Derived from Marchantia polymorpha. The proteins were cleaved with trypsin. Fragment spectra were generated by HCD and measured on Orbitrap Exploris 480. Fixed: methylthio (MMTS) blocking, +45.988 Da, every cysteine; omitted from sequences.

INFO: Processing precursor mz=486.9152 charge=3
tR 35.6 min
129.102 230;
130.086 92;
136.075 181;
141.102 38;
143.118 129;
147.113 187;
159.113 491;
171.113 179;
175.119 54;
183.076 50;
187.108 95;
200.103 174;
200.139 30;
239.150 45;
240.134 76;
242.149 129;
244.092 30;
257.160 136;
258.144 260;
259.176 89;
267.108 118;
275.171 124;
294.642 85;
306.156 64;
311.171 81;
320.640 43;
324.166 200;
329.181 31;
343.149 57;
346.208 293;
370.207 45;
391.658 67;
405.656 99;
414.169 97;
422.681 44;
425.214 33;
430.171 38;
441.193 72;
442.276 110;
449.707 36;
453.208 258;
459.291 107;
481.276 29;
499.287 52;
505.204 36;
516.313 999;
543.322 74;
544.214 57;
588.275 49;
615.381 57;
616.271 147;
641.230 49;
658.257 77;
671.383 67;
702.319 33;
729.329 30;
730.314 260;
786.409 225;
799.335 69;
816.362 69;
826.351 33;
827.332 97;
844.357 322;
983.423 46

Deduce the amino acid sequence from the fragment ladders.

From precursor m/z 486.9152 and charge 3+, the neutral mass comes to 1457.724 Da.

y ladder from the C-terminus, baseline water + proton = 19.018:
y1 147.113: +128.095 = K
y2 275.171: +128.058 = Q
y3 346.208: +71.037 = A
y4 459.291: +113.083 = L/I
y5 516.313: +57.022 = G
y6 615.381: +99.068 = V
The last y ion falls 843.35 short of MH+, which corresponds to a stretch of undetermined residues

In the b series, reading runs from the N-terminus and begins at a proton (1.007):
b2 187.108: +186.101 = maybe S + V; order not shown
b3 324.166: +137.058 = H
b4 453.208: +129.042 = E
b5 616.271: +163.063 = Y
b6 730.314: +114.043 = N
b7 844.357: +114.043 = N

These singly charged ions give only part of the sequence: [186.101]HEYNNVGLAQK. Read L as L or I.

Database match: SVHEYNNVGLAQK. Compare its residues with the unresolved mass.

186.101 Da is SV, whose residues add up to 186.100.
Peptide mass: 1457.726 Da (calculated).

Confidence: firm, 99%
Peak annotations: y1-H2O at 129.10 | y1-NH3 at 130.09 | imm. Y at 136.08 | internal GL-CO at 143.12 | y1 at 147.11 | a2 at 159.11 | internal GL at 171.11 | b2 at 187.11 | internal AQ at 200.10 | internal GLA at 242.15 | y2-H2O at 257.16 | y2-NH3 at 258.14 | internal HE at 267.11 | y2 at 275.17 | b3-H2O at 306.16 | b3 at 324.17 | y3-NH3 at 329.18 | y3 at 346.21 | internal GLAQ at 370.21 | b7-NH3(2+) at 414.17 | b7(2+) at 422.68 | a4 at 425.21 | internal HEY at 430.17 | b4 at 453.21 | y4 at 459.29 | y5-NH3 at 499.29 | y5 at 516.31 | internal HEYN at 544.21 | a5 at 588.28 | y6 at 615.38 | b5 at 616.27 | a6 at 702.32 | b6 at 730.31 | a7 at 816.36 | b7-H2O at 826.35 | b7-NH3 at 827.33 | b7 at 844.36 | b9-NH3 at 983.42